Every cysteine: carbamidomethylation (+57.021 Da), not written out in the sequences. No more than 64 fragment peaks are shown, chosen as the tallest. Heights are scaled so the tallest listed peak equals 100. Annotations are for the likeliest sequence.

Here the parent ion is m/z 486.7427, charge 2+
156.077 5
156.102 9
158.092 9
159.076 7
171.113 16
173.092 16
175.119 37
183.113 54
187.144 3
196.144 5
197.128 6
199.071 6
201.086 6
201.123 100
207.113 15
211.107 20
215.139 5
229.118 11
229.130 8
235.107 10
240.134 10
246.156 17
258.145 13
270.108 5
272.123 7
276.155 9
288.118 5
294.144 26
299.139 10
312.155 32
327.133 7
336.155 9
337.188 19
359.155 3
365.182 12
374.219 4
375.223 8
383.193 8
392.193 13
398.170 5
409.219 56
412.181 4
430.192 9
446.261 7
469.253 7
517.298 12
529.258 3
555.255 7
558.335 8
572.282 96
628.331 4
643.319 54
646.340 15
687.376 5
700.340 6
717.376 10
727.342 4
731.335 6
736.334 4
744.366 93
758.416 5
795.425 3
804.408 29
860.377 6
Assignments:
175.119  y1
246.156  y2
409.219  y3
572.282  y4
643.319  y5
744.366  y6
229.118  b2
158.092  y1-NH3
229.130  y2-NH3
392.193  y3-NH3
555.255  y4-NH3
211.107  b2-H2O
312.155  b3-H2O
383.193  b4-H2O
201.123  a2
173.092  int TA
207.113  int AY-CO
235.107  int AY
299.139  int YY-CO
327.133  int YY
336.155  int TAY
398.170  int AYY
Interpretation: EVTAYYAR - 0.99
Modifications: none
Molecular formula: C44H65N11O14
Calculated monoisotopic mass: 971.4712 Da
Protein: Peptidase, M16 family (SPO3070, Q5LNY3)
Position in protein: 83-90
Protein's organism: Ruegeria pomeroyi
Measured neutral mass: 971.471 Da
Order not shown by the fragments: E1-V2

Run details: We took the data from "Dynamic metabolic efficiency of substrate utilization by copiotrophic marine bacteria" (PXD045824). The study's record names Alteromonas macleodii and Ruegeria pomeroyi DSS-3. Sample conditions: strain: DSS-3; material: cells; medium: acetate. Peptides were produced with trypsin as the protease. Note that the instrument was Orbitrap Fusion.